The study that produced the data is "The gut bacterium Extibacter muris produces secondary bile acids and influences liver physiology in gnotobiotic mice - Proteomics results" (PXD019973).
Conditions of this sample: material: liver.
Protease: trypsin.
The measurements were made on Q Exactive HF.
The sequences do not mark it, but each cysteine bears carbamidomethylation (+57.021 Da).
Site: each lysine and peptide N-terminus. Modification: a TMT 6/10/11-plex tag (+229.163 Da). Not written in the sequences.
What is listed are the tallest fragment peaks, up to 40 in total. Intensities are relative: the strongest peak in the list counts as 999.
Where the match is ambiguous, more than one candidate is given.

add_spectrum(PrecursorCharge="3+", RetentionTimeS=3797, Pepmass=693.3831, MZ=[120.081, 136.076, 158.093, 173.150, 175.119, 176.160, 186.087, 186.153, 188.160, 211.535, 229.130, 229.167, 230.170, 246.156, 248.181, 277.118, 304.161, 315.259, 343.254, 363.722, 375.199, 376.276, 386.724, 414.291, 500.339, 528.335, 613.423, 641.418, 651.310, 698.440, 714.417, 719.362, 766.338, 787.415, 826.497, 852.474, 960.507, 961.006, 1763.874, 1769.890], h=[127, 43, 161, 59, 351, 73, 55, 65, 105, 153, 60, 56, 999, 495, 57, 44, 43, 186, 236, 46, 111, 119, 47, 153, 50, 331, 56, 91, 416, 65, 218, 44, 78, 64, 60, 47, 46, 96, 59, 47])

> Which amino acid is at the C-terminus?
Arginine, symbol R.

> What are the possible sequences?
LANIGQKEDFEEAR (almost certain)

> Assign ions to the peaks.
immonium F at 120.08 | y1-17 at 158.09 | y1 at 175.12 | int. AN at 186.09 | y2-17 at 229.13 | whole tag at 230.17 | y2 at 246.16 | int. FE at 277.12 | a1 at 315.26 | b1 at 343.25 | y3 at 375.20 | b2 at 414.29 | a3 at 500.34 | b3 at 528.34 | a4 at 613.42 | b4 at 641.42 | y5 at 651.31 | b5 at 698.44 | b9(2+) at 714.42 | y10(2+) at 719.36 | y6 at 766.34 | b6 at 826.50 | b11(2+) at 852.47